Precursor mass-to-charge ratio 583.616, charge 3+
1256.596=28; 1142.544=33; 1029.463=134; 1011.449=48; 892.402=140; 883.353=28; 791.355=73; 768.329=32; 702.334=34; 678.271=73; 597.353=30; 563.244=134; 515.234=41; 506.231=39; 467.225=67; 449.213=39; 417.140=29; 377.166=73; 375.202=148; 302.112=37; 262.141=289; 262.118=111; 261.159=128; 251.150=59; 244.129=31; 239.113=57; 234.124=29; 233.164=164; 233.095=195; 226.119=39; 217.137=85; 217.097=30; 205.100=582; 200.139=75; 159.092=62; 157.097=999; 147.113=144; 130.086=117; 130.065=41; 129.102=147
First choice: TMLFNIHTLDWDDK (confidence 99%)
Modifications: none | Theoretical neutral mass: 1747.8240 Da | Bond coverage: 12 of 13 | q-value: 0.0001 | Protein: Glycerol kinase (glpK, P0A6F4) | Taxon: Escherichia coli | Observed mass: 1747.826 Da
Peak annotations: 147.113 y1, 262.141 y2, 377.166 y3, 563.244 y4, 678.271 y5, 791.355 y6, 892.402 y7, 1029.463 y8, 515.234 y8^2, 1142.544 y9, 1256.596 y10, 702.334 y11^2, 233.095 b2, 129.102 y1-H2O, 130.086 y1-NH3, 244.129 y2-H2O, 1011.449 y8-H2O, 506.231 y8-H2O^2, 205.100 a2, 233.164 int LF-CO, 234.124 int FN-CO, 239.113 int HT, 251.150 int IH, 261.159 int LF, 262.118 int FN, 302.112 int DW, 375.202 int LFN, 417.140 int DWD, 467.225 int HTLD, 159.092 immonium W

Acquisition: Source organism: Escherichia coli. The proteins underwent trypsin digestion. Spectra were acquired by HCD fragmentation; the instrument was Q Exactive.